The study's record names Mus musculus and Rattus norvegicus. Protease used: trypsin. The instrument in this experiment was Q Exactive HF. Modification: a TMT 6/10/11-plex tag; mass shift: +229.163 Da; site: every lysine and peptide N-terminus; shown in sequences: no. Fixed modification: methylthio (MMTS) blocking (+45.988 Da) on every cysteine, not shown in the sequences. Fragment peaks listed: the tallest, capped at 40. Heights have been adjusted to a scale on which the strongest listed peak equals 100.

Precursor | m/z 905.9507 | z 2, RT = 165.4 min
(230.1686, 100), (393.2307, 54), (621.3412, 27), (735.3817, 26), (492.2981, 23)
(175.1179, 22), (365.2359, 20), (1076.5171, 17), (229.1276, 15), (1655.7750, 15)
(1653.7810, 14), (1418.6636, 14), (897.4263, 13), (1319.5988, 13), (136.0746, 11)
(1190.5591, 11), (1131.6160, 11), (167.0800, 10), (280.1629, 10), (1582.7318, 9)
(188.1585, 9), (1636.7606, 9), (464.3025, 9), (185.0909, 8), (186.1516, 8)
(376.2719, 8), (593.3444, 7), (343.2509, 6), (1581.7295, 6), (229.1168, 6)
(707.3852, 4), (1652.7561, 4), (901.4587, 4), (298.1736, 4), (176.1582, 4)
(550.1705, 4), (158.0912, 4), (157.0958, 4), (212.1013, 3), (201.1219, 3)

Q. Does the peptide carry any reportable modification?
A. None to report.

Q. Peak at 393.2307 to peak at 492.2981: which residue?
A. The gap is 99.0674, which matches valine (V), residue mass 99.0684.

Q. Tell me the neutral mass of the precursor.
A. M = (m/z − 1.00728) × 2 = 1809.887 Da.

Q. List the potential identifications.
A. {"YVENPSLVLNCER": "almost certain"}

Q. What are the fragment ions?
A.
136.0746  imm. Y
157.0958  internal-PS-CO
158.0912  y1-NH3
167.0800  internal-PS-H2O
175.1179  y1
185.0909  internal-PS
201.1219  internal-SL
212.1013  internal-NP
229.1168  internal-VE
230.1686  cleaved tag
280.1629  internal-PSL-H2O
298.1736  internal-PSL
365.2359  a1
393.2307  b1
464.3025  a2
492.2981  b2
550.1705  y4-NH3
593.3444  a3
621.3412  b3
707.3852  a4
735.3817  b4
901.4587  b6-H2O
1076.5171  y9
1131.6160  b8
1190.5591  y10
1319.5988  y11
1418.6636  y12